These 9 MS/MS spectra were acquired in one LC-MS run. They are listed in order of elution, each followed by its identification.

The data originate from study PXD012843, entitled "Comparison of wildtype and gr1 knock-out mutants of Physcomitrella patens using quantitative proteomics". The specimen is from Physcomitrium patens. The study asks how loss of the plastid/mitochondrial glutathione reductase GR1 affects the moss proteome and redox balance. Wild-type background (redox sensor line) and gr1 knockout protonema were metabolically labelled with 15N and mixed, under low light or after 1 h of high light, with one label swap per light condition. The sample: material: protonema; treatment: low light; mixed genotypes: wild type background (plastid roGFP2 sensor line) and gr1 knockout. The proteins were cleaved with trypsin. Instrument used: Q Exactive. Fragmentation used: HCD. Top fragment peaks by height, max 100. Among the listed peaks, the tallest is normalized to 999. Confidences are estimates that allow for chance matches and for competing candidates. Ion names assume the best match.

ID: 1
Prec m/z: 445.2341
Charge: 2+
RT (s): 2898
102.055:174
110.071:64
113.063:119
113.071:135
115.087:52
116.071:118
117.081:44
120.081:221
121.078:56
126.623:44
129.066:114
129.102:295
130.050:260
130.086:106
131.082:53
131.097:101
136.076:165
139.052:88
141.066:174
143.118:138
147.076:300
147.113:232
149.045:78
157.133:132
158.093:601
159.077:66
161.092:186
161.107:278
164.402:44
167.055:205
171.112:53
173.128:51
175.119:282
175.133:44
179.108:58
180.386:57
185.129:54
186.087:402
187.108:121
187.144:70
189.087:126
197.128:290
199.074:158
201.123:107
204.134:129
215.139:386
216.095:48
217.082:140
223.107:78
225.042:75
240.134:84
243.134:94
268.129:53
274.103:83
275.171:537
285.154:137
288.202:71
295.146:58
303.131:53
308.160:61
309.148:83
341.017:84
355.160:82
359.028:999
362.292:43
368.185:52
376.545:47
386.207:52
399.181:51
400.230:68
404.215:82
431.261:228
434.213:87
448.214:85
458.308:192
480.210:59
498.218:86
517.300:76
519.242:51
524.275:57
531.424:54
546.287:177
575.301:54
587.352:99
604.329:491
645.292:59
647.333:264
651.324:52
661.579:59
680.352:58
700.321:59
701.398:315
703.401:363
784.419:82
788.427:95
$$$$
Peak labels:
- y1, 147.11
- y2, 204.13
- y3, 275.17
- y5, 431.26
- y6, 546.29
- y7, 647.33
- b2, 243.13
- y1-18, 129.10
- y1-17, 130.09
- y2-17, 187.11
- y4-17^2, 179.11
- b5-18, 498.22
- a1, 102.06
- a2, 215.14
Putative IDs:
1. EITDGVAGK - confident
Mods: none; Bond coverage: 6 of 8; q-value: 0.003; Protein match: Long-chain-fatty-acid--CoA ligase (LOC112282871, A9TF59); Position in protein: 71-79; Precursor neutral mass: 888.454 Da

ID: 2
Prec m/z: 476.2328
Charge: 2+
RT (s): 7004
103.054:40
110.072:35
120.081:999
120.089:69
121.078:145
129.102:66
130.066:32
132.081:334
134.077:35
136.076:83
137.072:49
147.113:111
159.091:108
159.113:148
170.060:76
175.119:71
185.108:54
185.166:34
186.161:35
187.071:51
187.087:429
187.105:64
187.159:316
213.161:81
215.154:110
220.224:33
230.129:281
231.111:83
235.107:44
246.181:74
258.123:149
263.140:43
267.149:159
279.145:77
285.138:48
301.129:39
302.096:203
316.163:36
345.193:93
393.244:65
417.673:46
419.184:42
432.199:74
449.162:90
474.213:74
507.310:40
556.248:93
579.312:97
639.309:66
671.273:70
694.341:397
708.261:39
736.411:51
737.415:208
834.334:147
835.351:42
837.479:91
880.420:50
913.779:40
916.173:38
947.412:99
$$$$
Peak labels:
- y1, 147.11
- y2, 246.18
- y5, 579.31
- y6, 694.34
- y7, 880.42
- b2, 258.12
- y1-18, 129.10
- y7-17^2, 432.20
- a2, 230.13
- int(DAD), 302.10
- immonium F, 120.08
- immonium W, 159.09
Putative IDs:
1. AWDADFVK - confident
Mods: none; Bond coverage: 5 of 7; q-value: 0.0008; Precursor neutral mass: 950.451 Da

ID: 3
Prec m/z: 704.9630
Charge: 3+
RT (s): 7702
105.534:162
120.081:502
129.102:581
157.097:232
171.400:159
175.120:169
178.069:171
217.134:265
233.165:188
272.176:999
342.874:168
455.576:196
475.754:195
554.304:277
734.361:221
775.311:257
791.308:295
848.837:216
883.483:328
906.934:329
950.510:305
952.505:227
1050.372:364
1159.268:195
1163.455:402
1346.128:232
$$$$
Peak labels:
- y1, 175.12
- y6, 775.31
- y8, 1050.37
- y9, 1163.46
- y13^2, 791.31
- b2, 157.10
- a2, 129.10
- immonium F, 120.08
Putative IDs:
1. GVLFDM[Oxidation]DGVLC[Carbamidomethyl]DSEHC[Carbamidomethyl]SR - fairly confident
Mods: oxidation on M6, carbamidomethylation on C11 and carbamidomethylation on C16; Bond coverage: 6 of 17; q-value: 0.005; Precursor neutral mass: 2111.867 Da

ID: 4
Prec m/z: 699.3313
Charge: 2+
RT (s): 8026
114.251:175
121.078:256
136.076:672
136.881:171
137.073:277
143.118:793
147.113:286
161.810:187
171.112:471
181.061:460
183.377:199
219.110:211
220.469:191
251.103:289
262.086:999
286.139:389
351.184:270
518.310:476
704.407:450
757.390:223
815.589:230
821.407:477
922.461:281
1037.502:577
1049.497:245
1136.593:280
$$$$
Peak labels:
- y4, 518.31
- y6, 704.41
- y9, 1037.50
- y10, 1136.59
- b2, 262.09
Putative IDs:
1. NM[Oxidation]VDSMSVPVFR - fairly confident
Mods: oxidation on M2; Bond coverage: 4 of 11; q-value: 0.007; Precursor neutral mass: 1396.648 Da

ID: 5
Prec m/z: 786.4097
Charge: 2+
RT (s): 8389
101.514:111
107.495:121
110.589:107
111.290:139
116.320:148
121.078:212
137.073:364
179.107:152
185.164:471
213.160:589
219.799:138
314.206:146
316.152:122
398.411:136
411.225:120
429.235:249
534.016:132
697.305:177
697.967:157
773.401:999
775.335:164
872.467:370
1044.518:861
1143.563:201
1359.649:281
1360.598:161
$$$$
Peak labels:
- y6, 773.40
- y7, 872.47
- y9, 1044.52
- y10, 1143.56
- y12, 1359.65
- b2, 213.16
- b3, 314.21
- b4, 429.24
- b4-18, 411.23
- a2, 185.16
- int(TDV), 316.15
Putative IDs:
1. VLTDVGDVPIQEMR - fairly confident
Mods: none; Bond coverage: 6 of 13; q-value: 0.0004; Protein match: arginase (LOC112282873, A0A7I4DX40); Position in protein: 126-139; Precursor neutral mass: 1570.805 Da

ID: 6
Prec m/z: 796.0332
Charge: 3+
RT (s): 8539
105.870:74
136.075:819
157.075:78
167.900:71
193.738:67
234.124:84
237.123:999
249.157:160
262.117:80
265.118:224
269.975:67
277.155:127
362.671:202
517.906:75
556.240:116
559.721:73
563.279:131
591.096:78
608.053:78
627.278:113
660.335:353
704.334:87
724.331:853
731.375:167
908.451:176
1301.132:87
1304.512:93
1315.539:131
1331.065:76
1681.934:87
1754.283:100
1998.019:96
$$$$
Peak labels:
- y4, 556.24
- y5, 627.28
- y6, 724.33
- y6^2, 362.67
- y8, 908.45
- b2, 265.12
- b11, 1315.54
- y5-64, 563.28
- y6-64, 660.34
- a2, 237.12
- int(NF-28), 234.12
- int(LY-28), 249.16
- int(NF), 262.12
- int(LY), 277.16
- immonium Y, 136.08
Putative IDs:
1. TYNFDNM[Oxidation]KDGLYIAPAFM[Oxidation]DK - fairly confident
Mods: oxidation on M7 and oxidation on M18; Bond coverage: 6 of 19; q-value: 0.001; Precursor neutral mass: 2385.078 Da

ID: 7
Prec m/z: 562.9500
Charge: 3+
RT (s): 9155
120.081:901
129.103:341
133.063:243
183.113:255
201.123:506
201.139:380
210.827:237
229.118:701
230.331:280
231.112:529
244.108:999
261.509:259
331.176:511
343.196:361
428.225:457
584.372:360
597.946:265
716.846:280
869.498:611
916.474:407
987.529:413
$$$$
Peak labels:
- y4, 428.23
- y8, 916.47
- y9, 987.53
- b2, 229.12
- y1-18, 129.10
- a2, 201.12
- immonium F, 120.08
Putative IDs:
1. LDDINEAFDLLHSGK - fairly confident
Mods: none; Bond coverage: 4 of 14; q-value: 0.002; Protein match: S-(hydroxymethyl)glutathione dehydrogenase (LOC112294548, A9SCG3); Position in protein: 355-369; Precursor neutral mass: 1685.828 Da

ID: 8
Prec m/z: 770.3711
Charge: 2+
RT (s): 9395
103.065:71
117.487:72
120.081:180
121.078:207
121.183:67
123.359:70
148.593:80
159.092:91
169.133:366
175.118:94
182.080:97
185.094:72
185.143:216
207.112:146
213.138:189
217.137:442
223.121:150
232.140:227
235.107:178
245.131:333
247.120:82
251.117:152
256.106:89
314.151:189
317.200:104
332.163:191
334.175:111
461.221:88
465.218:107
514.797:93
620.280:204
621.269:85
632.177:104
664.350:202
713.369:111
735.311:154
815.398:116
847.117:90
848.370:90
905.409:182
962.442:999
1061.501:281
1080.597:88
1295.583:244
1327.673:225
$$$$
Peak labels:
- y1, 175.12
- y2, 232.14
- y5, 620.28
- y6, 735.31
- y8, 905.41
- y9, 962.44
- y10, 1061.50
- b2, 245.13
- b3, 332.16
- b3-18, 314.15
- b4-18, 461.22
- a2, 217.14
- int(SF-28), 207.11
- int(SF), 235.11
- int(SFV), 334.18
- int(MSFV), 465.22
- immonium F, 120.08
Putative IDs:
1. IMSFVGGIDLC[Carbamidomethyl]DGR - confident
Mods: carbamidomethylation on C11; Bond coverage: 9 of 13; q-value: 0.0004; Protein match: Phospholipase D (LOC112287898, A9S9E2); Position in protein: 352-365; Precursor neutral mass: 1538.728 Da

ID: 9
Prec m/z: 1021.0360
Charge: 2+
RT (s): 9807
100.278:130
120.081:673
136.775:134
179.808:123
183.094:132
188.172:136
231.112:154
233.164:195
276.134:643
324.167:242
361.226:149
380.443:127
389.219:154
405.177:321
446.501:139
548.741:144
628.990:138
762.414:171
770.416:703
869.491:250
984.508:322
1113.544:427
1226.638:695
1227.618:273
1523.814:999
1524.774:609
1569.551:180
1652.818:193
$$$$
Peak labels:
- y7, 770.42
- y8, 869.49
- y9, 984.51
- y10, 1113.54
- y11, 1226.64
- y14, 1523.81
- y14^2, 762.41
- y15, 1652.82
- b3, 276.13
- b4, 389.22
- a4, 361.23
- immonium F, 120.08
Putative IDs:
1. GAFIEPTVIEDVPIEANAR - fairly confident
Mods: none; Bond coverage: 8 of 18; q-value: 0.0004; Protein match: NADP-dependent glyceraldehyde-3-phosphate dehydrogenase (LOC112284313, A9SS48); Position in protein: 375-393; Precursor neutral mass: 2040.057 Da